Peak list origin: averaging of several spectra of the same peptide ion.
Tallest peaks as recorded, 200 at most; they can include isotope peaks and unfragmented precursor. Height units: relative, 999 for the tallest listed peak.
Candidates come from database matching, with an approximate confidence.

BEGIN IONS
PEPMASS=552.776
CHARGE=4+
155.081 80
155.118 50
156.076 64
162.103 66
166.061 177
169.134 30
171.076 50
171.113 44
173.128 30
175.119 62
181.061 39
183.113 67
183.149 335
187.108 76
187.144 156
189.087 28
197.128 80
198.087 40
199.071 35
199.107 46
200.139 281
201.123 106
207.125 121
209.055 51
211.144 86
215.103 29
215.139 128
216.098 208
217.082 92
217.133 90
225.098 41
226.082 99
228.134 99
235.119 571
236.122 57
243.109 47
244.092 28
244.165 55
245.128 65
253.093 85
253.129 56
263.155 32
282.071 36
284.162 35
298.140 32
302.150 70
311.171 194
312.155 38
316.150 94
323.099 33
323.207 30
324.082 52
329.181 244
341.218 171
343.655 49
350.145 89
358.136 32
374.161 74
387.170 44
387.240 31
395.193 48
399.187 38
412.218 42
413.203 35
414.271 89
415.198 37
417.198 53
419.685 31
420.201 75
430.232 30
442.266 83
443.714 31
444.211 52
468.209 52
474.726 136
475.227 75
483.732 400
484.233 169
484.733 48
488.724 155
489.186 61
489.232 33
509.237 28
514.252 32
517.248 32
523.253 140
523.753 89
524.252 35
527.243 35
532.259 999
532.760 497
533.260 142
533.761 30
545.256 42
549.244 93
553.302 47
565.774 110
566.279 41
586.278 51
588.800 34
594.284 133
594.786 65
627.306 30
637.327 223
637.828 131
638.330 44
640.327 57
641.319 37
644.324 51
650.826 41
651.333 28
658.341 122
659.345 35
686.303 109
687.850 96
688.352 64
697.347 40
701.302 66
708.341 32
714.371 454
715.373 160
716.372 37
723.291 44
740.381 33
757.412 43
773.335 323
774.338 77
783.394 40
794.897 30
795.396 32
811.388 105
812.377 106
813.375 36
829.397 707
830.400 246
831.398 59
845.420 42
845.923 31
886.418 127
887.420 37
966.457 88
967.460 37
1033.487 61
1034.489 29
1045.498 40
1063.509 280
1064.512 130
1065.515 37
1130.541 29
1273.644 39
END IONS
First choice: RTHRNQDLGPFISHEMNR
Estimated confidence: 99%
Modifications: none
Chemical formula: C92H146N34O28S
Calculated mass: 2207.0767 Da
From protein: NADH-quinone oxidoreductase subunit G (nuoG, P33602)
Taxon: Escherichia coli
Residues the ladder does not order: R1-R4, N5-Q6, M16-N17
Peak assignments: 175.119 is y1, 343.655 is y5++, 387.170 is y6++, 420.201 is y3, 443.714 is y7++, 517.248 is y8++, 549.244 is y4, 565.774 is y9++, 566.279 is y9++ 13C, 594.284 is y10++, 594.786 is y10++ 13C, 650.826 is y11++, 651.333 is y11++ 13C, 686.303 is y5, 708.341 is y12++, 773.335 is y6, 774.338 is y6 13C, 829.397 is y14++, 886.418 is y7, 887.420 is y7 13C, 1033.487 is y8, 1034.489 is y8 13C, 1130.541 is y9

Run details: Sample source (organism): Escherichia coli. The technique used to fragment the peptides was HCD.